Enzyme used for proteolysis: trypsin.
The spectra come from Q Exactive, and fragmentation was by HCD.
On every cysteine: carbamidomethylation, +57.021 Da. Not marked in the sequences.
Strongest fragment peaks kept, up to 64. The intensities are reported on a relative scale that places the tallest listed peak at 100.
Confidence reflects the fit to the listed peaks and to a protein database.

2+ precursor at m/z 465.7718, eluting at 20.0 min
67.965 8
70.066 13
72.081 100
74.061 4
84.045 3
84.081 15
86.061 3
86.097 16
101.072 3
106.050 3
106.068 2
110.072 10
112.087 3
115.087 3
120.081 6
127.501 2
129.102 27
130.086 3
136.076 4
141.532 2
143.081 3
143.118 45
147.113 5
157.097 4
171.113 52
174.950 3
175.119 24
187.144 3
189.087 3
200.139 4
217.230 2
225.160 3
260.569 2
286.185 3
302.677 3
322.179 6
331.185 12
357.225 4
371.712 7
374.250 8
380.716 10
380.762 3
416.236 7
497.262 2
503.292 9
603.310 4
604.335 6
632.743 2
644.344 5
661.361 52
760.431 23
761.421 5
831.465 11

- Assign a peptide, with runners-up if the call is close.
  {"VAVGTEAKR": "almost certain, 99%"}

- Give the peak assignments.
  72.081 immonium V, 74.061 immonium T, 84.045 immonium E-H2O, 84.081 immonium K-NH3, 112.087 immonium R-NH3, 129.102 int(VG-CO), 143.118 a2, 157.097 int(VG), 171.113 b2, 175.119 y1, 200.139 int(AK), 286.185 y2-NH3, 302.677 y5++, 322.179 y6-H2O++, 331.185 y6++, 357.225 y3-NH3, 371.712 y7-H2O++, 374.250 y3, 380.716 y7++, 416.236 y8++, 503.292 y4, 604.335 y5, 661.361 y6, 760.431 y7, 831.465 y8

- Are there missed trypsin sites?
  1 found, after K8.